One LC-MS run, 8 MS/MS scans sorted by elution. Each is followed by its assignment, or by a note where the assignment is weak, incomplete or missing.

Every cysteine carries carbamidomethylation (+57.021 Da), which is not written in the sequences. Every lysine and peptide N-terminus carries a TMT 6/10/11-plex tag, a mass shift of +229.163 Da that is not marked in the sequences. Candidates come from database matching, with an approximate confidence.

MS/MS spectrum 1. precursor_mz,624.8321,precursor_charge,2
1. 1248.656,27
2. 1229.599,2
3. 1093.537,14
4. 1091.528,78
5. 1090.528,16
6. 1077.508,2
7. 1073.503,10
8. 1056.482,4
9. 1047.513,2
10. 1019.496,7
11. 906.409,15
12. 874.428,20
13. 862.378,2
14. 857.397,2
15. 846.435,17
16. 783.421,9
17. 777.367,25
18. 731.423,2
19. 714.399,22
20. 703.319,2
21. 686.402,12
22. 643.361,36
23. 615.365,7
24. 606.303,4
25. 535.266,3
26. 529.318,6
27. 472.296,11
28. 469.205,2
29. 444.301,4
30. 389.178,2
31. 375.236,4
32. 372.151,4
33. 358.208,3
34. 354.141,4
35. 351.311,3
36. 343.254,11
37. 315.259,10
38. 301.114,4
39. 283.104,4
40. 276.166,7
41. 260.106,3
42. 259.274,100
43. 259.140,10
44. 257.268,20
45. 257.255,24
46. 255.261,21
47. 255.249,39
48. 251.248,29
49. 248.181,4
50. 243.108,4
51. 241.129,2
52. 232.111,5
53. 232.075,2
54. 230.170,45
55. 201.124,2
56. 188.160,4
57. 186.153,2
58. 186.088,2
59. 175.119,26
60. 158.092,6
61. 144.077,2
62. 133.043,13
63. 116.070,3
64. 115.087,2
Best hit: LEGNACVTR
Probability: 90%
Mods: only the fixed ones
Measured neutral mass: 1247.650 Da
Residues the ladder does not order: none
Peak labels:
1. 1248.656,27 [precursor]
2. 1229.599,2 [none]
3. 1093.537,14 [none]
4. 1091.528,78 [none]
5. 1090.528,16 [none]
6. 1077.508,2 [none]
7. 1073.503,10 [none]
8. 1056.482,4 [none]
9. 1047.513,2 [none]
10. 1019.496,7 [none]
11. 906.409,15 [y8]
12. 874.428,20 [b6]
13. 862.378,2 [none]
14. 857.397,2 [b6-17]
15. 846.435,17 [a6]
16. 783.421,9 [none]
17. 777.367,25 [y7]
18. 731.423,2 [none]
19. 714.399,22 [b5]
20. 703.319,2 [y6-17]
21. 686.402,12 [a5]
22. 643.361,36 [b4]
23. 615.365,7 [a4]
24. 606.303,4 [y5]
25. 535.266,3 [y4]
26. 529.318,6 [b3]
27. 472.296,11 [b2]
28. 469.205,2 [none]
29. 444.301,4 [a2]
30. 389.178,2 [none]
31. 375.236,4 [y3]
32. 372.151,4 [internal EGNA]
33. 358.208,3 [y3-17]
34. 354.141,4 [none]
35. 351.311,3 [none]
36. 343.254,11 [b1]
37. 315.259,10 [a1]
38. 301.114,4 [internal EGN]
39. 283.104,4 [internal EGN-18]
40. 276.166,7 [y2]
41. 260.106,3 [none]
42. 259.274,100 [none]
43. 259.140,10 [y2-17]
44. 257.268,20 [none]
45. 257.255,24 [none]
46. 255.261,21 [none]
47. 255.249,39 [none]
48. 251.248,29 [none]
49. 248.181,4 [none]
50. 243.108,4 [internal GNA]
51. 241.129,2 [none]
52. 232.111,5 [none]
53. 232.075,2 [none]
54. 230.170,45 [whole tag]
55. 201.124,2 [none]
56. 188.160,4 [none]
57. 186.153,2 [none]
58. 186.088,2 [none]
59. 175.119,26 [y1]
60. 158.092,6 [y1-17]
61. 144.077,2 [none]
62. 133.043,13 [imm C(cam)]
63. 116.070,3 [none]
64. 115.087,2 [none]

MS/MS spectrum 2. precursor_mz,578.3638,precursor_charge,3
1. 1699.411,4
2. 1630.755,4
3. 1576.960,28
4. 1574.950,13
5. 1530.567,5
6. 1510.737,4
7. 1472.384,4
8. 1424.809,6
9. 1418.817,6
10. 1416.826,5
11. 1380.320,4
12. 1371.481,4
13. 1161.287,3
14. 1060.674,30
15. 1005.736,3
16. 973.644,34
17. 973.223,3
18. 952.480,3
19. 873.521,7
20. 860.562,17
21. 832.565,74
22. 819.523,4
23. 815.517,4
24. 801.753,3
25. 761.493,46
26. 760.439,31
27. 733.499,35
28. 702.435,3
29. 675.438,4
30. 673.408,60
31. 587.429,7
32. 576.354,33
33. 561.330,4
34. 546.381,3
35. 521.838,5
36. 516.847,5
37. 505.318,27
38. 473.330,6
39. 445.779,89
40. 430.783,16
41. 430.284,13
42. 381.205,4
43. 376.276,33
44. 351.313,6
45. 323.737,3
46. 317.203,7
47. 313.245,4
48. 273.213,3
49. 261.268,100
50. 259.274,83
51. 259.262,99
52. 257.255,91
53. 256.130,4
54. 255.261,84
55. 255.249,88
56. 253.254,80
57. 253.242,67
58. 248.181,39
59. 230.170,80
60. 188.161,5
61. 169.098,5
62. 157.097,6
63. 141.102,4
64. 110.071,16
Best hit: KSSVLSPAEK
Probability: 90%
Mods: only the fixed ones
Measured neutral mass: 1732.070 Da
Residues the ladder does not order: none
Peak labels:
1. 1699.411,4 [none]
2. 1630.755,4 [none]
3. 1576.960,28 [none]
4. 1574.950,13 [none]
5. 1530.567,5 [none]
6. 1510.737,4 [none]
7. 1472.384,4 [none]
8. 1424.809,6 [none]
9. 1418.817,6 [none]
10. 1416.826,5 [none]
11. 1380.320,4 [none]
12. 1371.481,4 [none]
13. 1161.287,3 [none]
14. 1060.674,30 [b6]
15. 1005.736,3 [none]
16. 973.644,34 [b5]
17. 973.223,3 [none]
18. 952.480,3 [none]
19. 873.521,7 [y6]
20. 860.562,17 [b4]
21. 832.565,74 [a4]
22. 819.523,4 [none]
23. 815.517,4 [none]
24. 801.753,3 [none]
25. 761.493,46 [b3]
26. 760.439,31 [y5]
27. 733.499,35 [a3]
28. 702.435,3 [none]
29. 675.438,4 [none]
30. 673.408,60 [y4]
31. 587.429,7 [b1]
32. 576.354,33 [y3]
33. 561.330,4 [none]
34. 546.381,3 [none]
35. 521.838,5 [b6-18(2+)]
36. 516.847,5 [none]
37. 505.318,27 [y2]
38. 473.330,6 [none]
39. 445.779,89 [none]
40. 430.783,16 [b4(2+)]
41. 430.284,13 [none]
42. 381.205,4 [none]
43. 376.276,33 [y1]
44. 351.313,6 [none]
45. 323.737,3 [none]
46. 317.203,7 [none]
47. 313.245,4 [none]
48. 273.213,3 [none]
49. 261.268,100 [none]
50. 259.274,83 [none]
51. 259.262,99 [none]
52. 257.255,91 [none]
53. 256.130,4 [internal SPA]
54. 255.261,84 [none]
55. 255.249,88 [none]
56. 253.254,80 [none]
57. 253.242,67 [none]
58. 248.181,39 [none]
59. 230.170,80 [whole tag]
60. 188.161,5 [none]
61. 169.098,5 [none]
62. 157.097,6 [none]
63. 141.102,4 [none]
64. 110.071,16 [none]

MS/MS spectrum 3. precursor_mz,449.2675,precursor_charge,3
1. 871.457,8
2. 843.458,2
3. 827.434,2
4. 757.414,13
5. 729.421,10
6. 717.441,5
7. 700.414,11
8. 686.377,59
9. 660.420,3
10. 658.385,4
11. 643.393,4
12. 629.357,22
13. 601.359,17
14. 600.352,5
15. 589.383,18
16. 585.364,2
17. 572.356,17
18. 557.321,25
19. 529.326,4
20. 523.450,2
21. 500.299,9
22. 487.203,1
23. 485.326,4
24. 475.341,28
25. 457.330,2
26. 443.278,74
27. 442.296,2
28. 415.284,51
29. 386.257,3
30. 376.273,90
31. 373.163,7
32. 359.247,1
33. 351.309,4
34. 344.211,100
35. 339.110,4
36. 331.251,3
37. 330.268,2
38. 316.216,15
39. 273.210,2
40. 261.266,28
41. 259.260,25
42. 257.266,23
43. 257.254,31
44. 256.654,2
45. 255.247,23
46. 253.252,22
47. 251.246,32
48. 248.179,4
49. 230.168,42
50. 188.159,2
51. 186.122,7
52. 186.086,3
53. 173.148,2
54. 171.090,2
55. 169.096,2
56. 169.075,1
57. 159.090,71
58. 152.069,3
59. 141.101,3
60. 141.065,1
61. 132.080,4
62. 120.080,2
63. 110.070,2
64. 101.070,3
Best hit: NVWGANVK
Probability: 99%
Mods: only the fixed ones
Measured neutral mass: 1344.781 Da
Residues the ladder does not order: none
Peak labels:
1. 871.457,8 [b6]
2. 843.458,2 [a6]
3. 827.434,2 [none]
4. 757.414,13 [b5]
5. 729.421,10 [a5]
6. 717.441,5 [y5]
7. 700.414,11 [y5-17]
8. 686.377,59 [b4]
9. 660.420,3 [y4]
10. 658.385,4 [a4]
11. 643.393,4 [y4-17]
12. 629.357,22 [b3]
13. 601.359,17 [a3]
14. 600.352,5 [none]
15. 589.383,18 [y3]
16. 585.364,2 [none]
17. 572.356,17 [y3-17]
18. 557.321,25 [none]
19. 529.326,4 [none]
20. 523.450,2 [none]
21. 500.299,9 [none]
22. 487.203,1 [none]
23. 485.326,4 [none]
24. 475.341,28 [y2]
25. 457.330,2 [y2-18]
26. 443.278,74 [b2]
27. 442.296,2 [none]
28. 415.284,51 [a2]
29. 386.257,3 [none]
30. 376.273,90 [y1]
31. 373.163,7 [none]
32. 359.247,1 [y1-17]
33. 351.309,4 [none]
34. 344.211,100 [b1]
35. 339.110,4 [none]
36. 331.251,3 [none]
37. 330.268,2 [none]
38. 316.216,15 [a1]
39. 273.210,2 [none]
40. 261.266,28 [none]
41. 259.260,25 [none]
42. 257.266,23 [none]
43. 257.254,31 [none]
44. 256.654,2 [none]
45. 255.247,23 [none]
46. 253.252,22 [none]
47. 251.246,32 [none]
48. 248.179,4 [none]
49. 230.168,42 [whole tag]
50. 188.159,2 [none]
51. 186.122,7 [none]
52. 186.086,3 [internal AN]
53. 173.148,2 [none]
54. 171.090,2 [none]
55. 169.096,2 [none]
56. 169.075,1 [none]
57. 159.090,71 [imm W]
58. 152.069,3 [none]
59. 141.101,3 [none]
60. 141.065,1 [none]
61. 132.080,4 [none]
62. 120.080,2 [none]
63. 110.070,2 [none]
64. 101.070,3 [none]

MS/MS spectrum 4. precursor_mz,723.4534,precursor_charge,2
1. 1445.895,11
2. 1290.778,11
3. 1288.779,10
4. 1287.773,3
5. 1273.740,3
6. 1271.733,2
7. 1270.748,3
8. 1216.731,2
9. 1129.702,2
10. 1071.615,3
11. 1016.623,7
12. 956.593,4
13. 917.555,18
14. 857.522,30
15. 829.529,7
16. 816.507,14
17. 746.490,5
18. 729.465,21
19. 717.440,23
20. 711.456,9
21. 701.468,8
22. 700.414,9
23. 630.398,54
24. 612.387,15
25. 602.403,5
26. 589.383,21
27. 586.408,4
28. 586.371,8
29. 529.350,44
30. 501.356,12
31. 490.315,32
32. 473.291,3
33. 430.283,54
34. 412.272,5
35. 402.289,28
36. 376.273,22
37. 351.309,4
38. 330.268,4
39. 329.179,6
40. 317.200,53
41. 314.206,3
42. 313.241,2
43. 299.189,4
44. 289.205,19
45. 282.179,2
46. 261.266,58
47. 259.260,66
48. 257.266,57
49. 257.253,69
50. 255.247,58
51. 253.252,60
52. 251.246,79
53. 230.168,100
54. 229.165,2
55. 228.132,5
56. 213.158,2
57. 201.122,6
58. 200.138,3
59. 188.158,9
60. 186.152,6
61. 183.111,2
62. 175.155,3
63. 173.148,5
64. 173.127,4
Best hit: SLVTVQVNK
Probability: 99%
Mods: only the fixed ones
Measured neutral mass: 1444.892 Da
Residues the ladder does not order: none
Peak labels:
1. 1445.895,11 [precursor]
2. 1290.778,11 [none]
3. 1288.779,10 [none]
4. 1287.773,3 [none]
5. 1273.740,3 [none]
6. 1271.733,2 [none]
7. 1270.748,3 [none]
8. 1216.731,2 [none]
9. 1129.702,2 [y8]
10. 1071.615,3 [none]
11. 1016.623,7 [y7]
12. 956.593,4 [b7]
13. 917.555,18 [y6]
14. 857.522,30 [b6]
15. 829.529,7 [a6]
16. 816.507,14 [y5]
17. 746.490,5 [none]
18. 729.465,21 [b5]
19. 717.440,23 [y4]
20. 711.456,9 [b5-18]
21. 701.468,8 [a5]
22. 700.414,9 [y4-17]
23. 630.398,54 [b4]
24. 612.387,15 [b4-18]
25. 602.403,5 [a4]
26. 589.383,21 [y3]
27. 586.408,4 [none]
28. 586.371,8 [none]
29. 529.350,44 [b3]
30. 501.356,12 [a3]
31. 490.315,32 [y2]
32. 473.291,3 [y2-17]
33. 430.283,54 [b2]
34. 412.272,5 [b2-18]
35. 402.289,28 [a2]
36. 376.273,22 [y1]
37. 351.309,4 [none]
38. 330.268,4 [none]
39. 329.179,6 [internal TVQ]
40. 317.200,53 [b1]
41. 314.206,3 [internal LVT]
42. 313.241,2 [none]
43. 299.189,4 [none]
44. 289.205,19 [a1]
45. 282.179,2 [none]
46. 261.266,58 [none]
47. 259.260,66 [none]
48. 257.266,57 [none]
49. 257.253,69 [none]
50. 255.247,58 [none]
51. 253.252,60 [none]
52. 251.246,79 [none]
53. 230.168,100 [whole tag]
54. 229.165,2 [none]
55. 228.132,5 [internal VQ]
56. 213.158,2 [internal LV]
57. 201.122,6 [internal VT]
58. 200.138,3 [internal VQ-28]
59. 188.158,9 [none]
60. 186.152,6 [none]
61. 183.111,2 [internal VT-18]
62. 175.155,3 [none]
63. 173.148,5 [none]
64. 173.127,4 [internal VT-28]

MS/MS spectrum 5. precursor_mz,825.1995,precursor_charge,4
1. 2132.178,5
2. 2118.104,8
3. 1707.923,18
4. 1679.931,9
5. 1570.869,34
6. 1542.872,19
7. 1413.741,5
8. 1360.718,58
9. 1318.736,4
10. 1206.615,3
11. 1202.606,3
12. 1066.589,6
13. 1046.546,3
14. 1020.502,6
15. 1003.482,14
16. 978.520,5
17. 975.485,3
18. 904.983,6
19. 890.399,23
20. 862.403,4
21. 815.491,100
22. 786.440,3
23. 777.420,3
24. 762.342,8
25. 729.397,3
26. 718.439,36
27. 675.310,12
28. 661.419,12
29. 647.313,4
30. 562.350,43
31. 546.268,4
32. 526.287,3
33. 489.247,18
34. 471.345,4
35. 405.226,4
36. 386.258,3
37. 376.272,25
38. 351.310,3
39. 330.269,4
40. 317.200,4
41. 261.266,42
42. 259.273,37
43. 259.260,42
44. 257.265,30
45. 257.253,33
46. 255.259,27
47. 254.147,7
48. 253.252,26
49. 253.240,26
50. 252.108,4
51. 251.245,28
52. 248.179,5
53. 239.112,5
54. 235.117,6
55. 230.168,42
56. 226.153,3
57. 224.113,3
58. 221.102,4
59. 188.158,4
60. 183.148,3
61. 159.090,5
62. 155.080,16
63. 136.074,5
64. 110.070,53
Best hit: SGDGESQIKPIHTFYINHPGVWK
Probability: 99%
Mods: only the fixed ones
Measured neutral mass: 3296.769 Da
Residues the ladder does not order: G2-D3, K9-P10, Y15-I16, N17-H18
Peak labels:
1. 2132.178,5 [none]
2. 2118.104,8 [none]
3. 1707.923,18 [b12]
4. 1679.931,9 [a12]
5. 1570.869,34 [b11]
6. 1542.872,19 [a11]
7. 1413.741,5 [none]
8. 1360.718,58 [none]
9. 1318.736,4 [none]
10. 1206.615,3 [none]
11. 1202.606,3 [none]
12. 1066.589,6 [y7]
13. 1046.546,3 [none]
14. 1020.502,6 [none]
15. 1003.482,14 [b8]
16. 978.520,5 [b14(2+)]
17. 975.485,3 [a8]
18. 904.983,6 [b13(2+)]
19. 890.399,23 [b7]
20. 862.403,4 [a7]
21. 815.491,100 [y5]
22. 786.440,3 [none]
23. 777.420,3 [b11-17(2+)]
24. 762.342,8 [b6]
25. 729.397,3 [b10(2+)]
26. 718.439,36 [y4]
27. 675.310,12 [b5]
28. 661.419,12 [y3]
29. 647.313,4 [a5]
30. 562.350,43 [y2]
31. 546.268,4 [b4]
32. 526.287,3 [none]
33. 489.247,18 [b3]
34. 471.345,4 [internal IK]
35. 405.226,4 [none]
36. 386.258,3 [none]
37. 376.272,25 [y1]
38. 351.310,3 [none]
39. 330.269,4 [none]
40. 317.200,4 [b1]
41. 261.266,42 [none]
42. 259.273,37 [none]
43. 259.260,42 [none]
44. 257.265,30 [none]
45. 257.253,33 [none]
46. 255.259,27 [none]
47. 254.147,7 [internal PGV]
48. 253.252,26 [none]
49. 253.240,26 [none]
50. 252.108,4 [internal NH]
51. 251.245,28 [none]
52. 248.179,5 [none]
53. 239.112,5 [internal HT]
54. 235.117,6 [internal HP]
55. 230.168,42 [whole tag]
56. 226.153,3 [none]
57. 224.113,3 [internal NH-28]
58. 221.102,4 [internal HT-18]
59. 188.158,4 [none]
60. 183.148,3 [none]
61. 159.090,5 [imm W]
62. 155.080,16 [internal PG]
63. 136.074,5 [imm Y]
64. 110.070,53 [imm H]

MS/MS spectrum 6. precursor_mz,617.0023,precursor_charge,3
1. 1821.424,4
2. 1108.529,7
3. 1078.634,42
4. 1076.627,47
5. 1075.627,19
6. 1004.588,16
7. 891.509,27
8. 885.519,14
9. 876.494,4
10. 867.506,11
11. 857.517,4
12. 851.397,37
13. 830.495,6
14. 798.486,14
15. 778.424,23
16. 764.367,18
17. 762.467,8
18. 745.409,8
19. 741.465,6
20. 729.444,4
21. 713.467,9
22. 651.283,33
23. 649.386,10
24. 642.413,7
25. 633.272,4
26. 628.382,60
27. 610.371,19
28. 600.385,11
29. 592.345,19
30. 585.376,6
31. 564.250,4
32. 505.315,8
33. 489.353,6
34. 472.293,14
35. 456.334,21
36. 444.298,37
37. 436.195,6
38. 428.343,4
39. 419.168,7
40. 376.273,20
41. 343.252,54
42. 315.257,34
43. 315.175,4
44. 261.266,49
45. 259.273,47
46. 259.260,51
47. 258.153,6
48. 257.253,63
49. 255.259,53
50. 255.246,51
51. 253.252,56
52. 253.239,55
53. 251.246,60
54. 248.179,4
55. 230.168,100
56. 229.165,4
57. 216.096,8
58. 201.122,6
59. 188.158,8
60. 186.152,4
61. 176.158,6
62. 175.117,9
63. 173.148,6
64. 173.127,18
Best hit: ITPSIGSISISQCTR
Probability: 99%
Mods: only the fixed ones
Measured neutral mass: 1847.985 Da
Residues the ladder does not order: P3-S4, C13-T14
Peak labels:
1. 1821.424,4 [none]
2. 1108.529,7 [y10]
3. 1078.634,42 [none]
4. 1076.627,47 [none]
5. 1075.627,19 [none]
6. 1004.588,16 [none]
7. 891.509,27 [none]
8. 885.519,14 [b7]
9. 876.494,4 [none]
10. 867.506,11 [b7-18]
11. 857.517,4 [a7]
12. 851.397,37 [y7]
13. 830.495,6 [none]
14. 798.486,14 [b6]
15. 778.424,23 [none]
16. 764.367,18 [y6]
17. 762.467,8 [none]
18. 745.409,8 [none]
19. 741.465,6 [b5]
20. 729.444,4 [none]
21. 713.467,9 [a5]
22. 651.283,33 [y5]
23. 649.386,10 [none]
24. 642.413,7 [none]
25. 633.272,4 [y5-18]
26. 628.382,60 [b4]
27. 610.371,19 [b4-18]
28. 600.385,11 [a4]
29. 592.345,19 [none]
30. 585.376,6 [none]
31. 564.250,4 [y4]
32. 505.315,8 [none]
33. 489.353,6 [none]
34. 472.293,14 [none]
35. 456.334,21 [none]
36. 444.298,37 [b2]
37. 436.195,6 [y3]
38. 428.343,4 [none]
39. 419.168,7 [y3-17]
40. 376.273,20 [none]
41. 343.252,54 [b1]
42. 315.257,34 [a1]
43. 315.175,4 [none]
44. 261.266,49 [none]
45. 259.273,47 [none]
46. 259.260,51 [none]
47. 258.153,6 [y2-18]
48. 257.253,63 [none]
49. 255.259,53 [none]
50. 255.246,51 [none]
51. 253.252,56 [none]
52. 253.239,55 [none]
53. 251.246,60 [none]
54. 248.179,4 [none]
55. 230.168,100 [whole tag]
56. 229.165,4 [none]
57. 216.096,8 [none]
58. 201.122,6 [none]
59. 188.158,8 [none]
60. 186.152,4 [none]
61. 176.158,6 [none]
62. 175.117,9 [y1]
63. 173.148,6 [none]
64. 173.127,18 [none]

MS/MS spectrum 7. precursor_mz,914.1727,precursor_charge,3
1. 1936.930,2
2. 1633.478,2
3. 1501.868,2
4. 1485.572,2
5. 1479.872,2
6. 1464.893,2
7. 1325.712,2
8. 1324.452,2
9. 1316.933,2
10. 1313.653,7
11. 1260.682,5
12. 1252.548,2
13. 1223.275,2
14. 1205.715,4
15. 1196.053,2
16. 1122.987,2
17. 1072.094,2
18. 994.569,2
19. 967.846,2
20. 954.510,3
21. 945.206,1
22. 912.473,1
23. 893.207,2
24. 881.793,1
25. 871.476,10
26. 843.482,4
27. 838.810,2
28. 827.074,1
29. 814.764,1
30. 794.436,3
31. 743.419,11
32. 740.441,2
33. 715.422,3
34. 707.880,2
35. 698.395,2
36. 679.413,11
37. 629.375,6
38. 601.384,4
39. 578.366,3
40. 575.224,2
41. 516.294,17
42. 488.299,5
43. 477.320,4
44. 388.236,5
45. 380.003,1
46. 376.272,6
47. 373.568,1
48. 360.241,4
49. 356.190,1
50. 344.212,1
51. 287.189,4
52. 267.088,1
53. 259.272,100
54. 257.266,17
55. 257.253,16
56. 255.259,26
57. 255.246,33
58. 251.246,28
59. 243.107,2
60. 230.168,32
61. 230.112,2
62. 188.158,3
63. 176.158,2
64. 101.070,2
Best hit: GTQLNQM(ox)MIDVLKDTTTK
Probability: 55%
Next best: GTQLNQMM(ox)IDVLKDTTTK, 45%
Measured neutral mass: 2739.496 Da
Peak labels for the leading candidate:
1. 1936.930,2 [none]
2. 1633.478,2 [none]
3. 1501.868,2 [none]
4. 1485.572,2 [none]
5. 1479.872,2 [none]
6. 1464.893,2 [none]
7. 1325.712,2 [none]
8. 1324.452,2 [none]
9. 1316.933,2 [none]
10. 1313.653,7 [b10-64]
11. 1260.682,5 [none]
12. 1252.548,2 [none]
13. 1223.275,2 [none]
14. 1205.715,4 [none]
15. 1196.053,2 [none]
16. 1122.987,2 [none]
17. 1072.094,2 [none]
18. 994.569,2 [none]
19. 967.846,2 [none]
20. 954.510,3 [b7-64]
21. 945.206,1 [none]
22. 912.473,1 [none]
23. 893.207,2 [none]
24. 881.793,1 [none]
25. 871.476,10 [b6]
26. 843.482,4 [a6]
27. 838.810,2 [none]
28. 827.074,1 [none]
29. 814.764,1 [none]
30. 794.436,3 [y5]
31. 743.419,11 [b5]
32. 740.441,2 [none]
33. 715.422,3 [a5]
34. 707.880,2 [none]
35. 698.395,2 [none]
36. 679.413,11 [y4]
37. 629.375,6 [b4]
38. 601.384,4 [a4]
39. 578.366,3 [y3]
40. 575.224,2 [none]
41. 516.294,17 [b3]
42. 488.299,5 [a3]
43. 477.320,4 [y2]
44. 388.236,5 [b2]
45. 380.003,1 [none]
46. 376.272,6 [y1]
47. 373.568,1 [none]
48. 360.241,4 [a2]
49. 356.190,1 [internal QLN]
50. 344.212,1 [none]
51. 287.189,4 [b1]
52. 267.088,1 [none]
53. 259.272,100 [none]
54. 257.266,17 [none]
55. 257.253,16 [none]
56. 255.259,26 [none]
57. 255.246,33 [none]
58. 251.246,28 [none]
59. 243.107,2 [none]
60. 230.168,32 [whole tag]
61. 230.112,2 [none]
62. 188.158,3 [none]
63. 176.158,2 [none]
64. 101.070,2 [imm Q]

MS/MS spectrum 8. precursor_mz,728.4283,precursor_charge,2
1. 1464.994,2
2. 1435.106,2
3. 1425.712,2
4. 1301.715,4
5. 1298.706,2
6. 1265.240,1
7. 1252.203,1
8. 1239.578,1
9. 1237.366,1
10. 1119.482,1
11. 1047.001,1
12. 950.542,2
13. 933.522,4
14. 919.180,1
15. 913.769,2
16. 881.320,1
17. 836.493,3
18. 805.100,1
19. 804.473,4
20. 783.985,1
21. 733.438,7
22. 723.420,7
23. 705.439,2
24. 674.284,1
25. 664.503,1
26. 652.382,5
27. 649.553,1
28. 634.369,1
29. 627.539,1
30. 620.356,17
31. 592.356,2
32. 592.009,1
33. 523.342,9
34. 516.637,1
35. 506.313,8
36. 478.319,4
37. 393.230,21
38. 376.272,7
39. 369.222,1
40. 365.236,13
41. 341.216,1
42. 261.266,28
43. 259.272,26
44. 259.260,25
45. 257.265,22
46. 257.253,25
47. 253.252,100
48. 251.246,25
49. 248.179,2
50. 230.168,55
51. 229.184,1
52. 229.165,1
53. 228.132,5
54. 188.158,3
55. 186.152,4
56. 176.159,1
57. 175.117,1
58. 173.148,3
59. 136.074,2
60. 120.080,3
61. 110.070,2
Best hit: YINLAEFK
Probability: 99%
Mods: only the fixed ones
Measured neutral mass: 1454.842 Da
Residues the ladder does not order: none
Peak labels:
1. 1464.994,2 [none]
2. 1435.106,2 [none]
3. 1425.712,2 [none]
4. 1301.715,4 [none]
5. 1298.706,2 [none]
6. 1265.240,1 [none]
7. 1252.203,1 [none]
8. 1239.578,1 [none]
9. 1237.366,1 [none]
10. 1119.482,1 [none]
11. 1047.001,1 [none]
12. 950.542,2 [y6]
13. 933.522,4 [b6]
14. 919.180,1 [none]
15. 913.769,2 [none]
16. 881.320,1 [none]
17. 836.493,3 [y5]
18. 805.100,1 [none]
19. 804.473,4 [b5]
20. 783.985,1 [none]
21. 733.438,7 [b4]
22. 723.420,7 [y4]
23. 705.439,2 [a4]
24. 674.284,1 [none]
25. 664.503,1 [none]
26. 652.382,5 [y3]
27. 649.553,1 [none]
28. 634.369,1 [y3-18]
29. 627.539,1 [none]
30. 620.356,17 [b3]
31. 592.356,2 [a3]
32. 592.009,1 [none]
33. 523.342,9 [y2]
34. 516.637,1 [none]
35. 506.313,8 [b2]
36. 478.319,4 [a2]
37. 393.230,21 [b1]
38. 376.272,7 [y1]
39. 369.222,1 [none]
40. 365.236,13 [a1]
41. 341.216,1 [internal INL]
42. 261.266,28 [none]
43. 259.272,26 [none]
44. 259.260,25 [none]
45. 257.265,22 [none]
46. 257.253,25 [none]
47. 253.252,100 [none]
48. 251.246,25 [none]
49. 248.179,2 [none]
50. 230.168,55 [whole tag]
51. 229.184,1 [none]
52. 229.165,1 [none]
53. 228.132,5 [none]
54. 188.158,3 [none]
55. 186.152,4 [none]
56. 176.159,1 [none]
57. 175.117,1 [none]
58. 173.148,3 [none]
59. 136.074,2 [imm Y]
60. 120.080,3 [imm F]
61. 110.070,2 [none]

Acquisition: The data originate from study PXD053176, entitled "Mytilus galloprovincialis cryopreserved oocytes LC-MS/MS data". The sample material stems from Mytilus galloprovincialis. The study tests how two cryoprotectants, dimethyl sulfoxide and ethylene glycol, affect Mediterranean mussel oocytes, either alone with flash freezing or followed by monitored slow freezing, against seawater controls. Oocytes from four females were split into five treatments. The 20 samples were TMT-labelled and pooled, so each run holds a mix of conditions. Recorded for this sample: material: oocytes; multiplexed conditions: seawater control, DMSO 1.5 M, ethylene glycol 1.5 M, each cryoprotectant with flash freezing or monitored slow freezing; fraction: 7. Proteolysis: trypsin. Instrument used: LTQ Orbitrap Elite.